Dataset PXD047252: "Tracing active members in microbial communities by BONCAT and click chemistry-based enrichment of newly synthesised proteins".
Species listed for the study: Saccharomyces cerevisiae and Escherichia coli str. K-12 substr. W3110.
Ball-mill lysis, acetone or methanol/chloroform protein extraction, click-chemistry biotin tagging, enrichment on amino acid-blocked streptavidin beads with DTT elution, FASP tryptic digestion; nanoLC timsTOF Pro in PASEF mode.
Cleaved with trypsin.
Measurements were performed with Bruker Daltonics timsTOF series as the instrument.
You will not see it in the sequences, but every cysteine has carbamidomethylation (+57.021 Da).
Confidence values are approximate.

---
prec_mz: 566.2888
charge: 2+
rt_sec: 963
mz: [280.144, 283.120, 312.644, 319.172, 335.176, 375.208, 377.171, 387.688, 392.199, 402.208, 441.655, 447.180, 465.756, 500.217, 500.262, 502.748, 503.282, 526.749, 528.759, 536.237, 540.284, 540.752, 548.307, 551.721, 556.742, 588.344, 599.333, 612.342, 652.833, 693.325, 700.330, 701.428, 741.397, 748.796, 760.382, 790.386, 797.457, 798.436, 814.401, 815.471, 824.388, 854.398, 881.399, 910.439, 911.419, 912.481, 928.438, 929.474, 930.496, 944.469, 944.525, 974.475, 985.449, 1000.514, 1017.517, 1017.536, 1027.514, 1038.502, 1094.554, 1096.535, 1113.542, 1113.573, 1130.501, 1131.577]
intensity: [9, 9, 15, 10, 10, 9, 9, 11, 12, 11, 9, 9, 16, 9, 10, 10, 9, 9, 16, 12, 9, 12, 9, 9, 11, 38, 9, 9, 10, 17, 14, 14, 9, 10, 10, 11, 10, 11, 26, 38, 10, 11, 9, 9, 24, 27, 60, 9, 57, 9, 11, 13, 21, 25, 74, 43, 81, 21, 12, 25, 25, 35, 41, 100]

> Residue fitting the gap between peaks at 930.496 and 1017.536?
The step is 87.040; serine (S) has residue mass 87.032 and matches it.

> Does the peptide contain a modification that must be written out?
Modifications to report: none.

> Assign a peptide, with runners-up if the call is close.
- NSDNLRLDGK - near certain, 99%

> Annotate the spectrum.
588.344 = y5 | 701.428 = y6 | 815.471 = y7 | 930.496 = y8 | 465.756 = y8++ | 1017.536 = y9 | 700.330 = b6 | 928.438 = b8 | 797.457 = y7-H2O | 798.436 = y7-NH3 | 912.481 = y8-H2O | 1000.514 = y9-NH3 | 500.262 = y9-H2O++ | 910.439 = b8-H2O | 911.419 = b8-NH3 | 1131.577 = p

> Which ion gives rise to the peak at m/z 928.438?
m/z 928.438 is assigned as b8, that is, the first 8 residues (NSDNLRLD), charge 1+.

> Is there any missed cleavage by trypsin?
Missed after R6; count 1.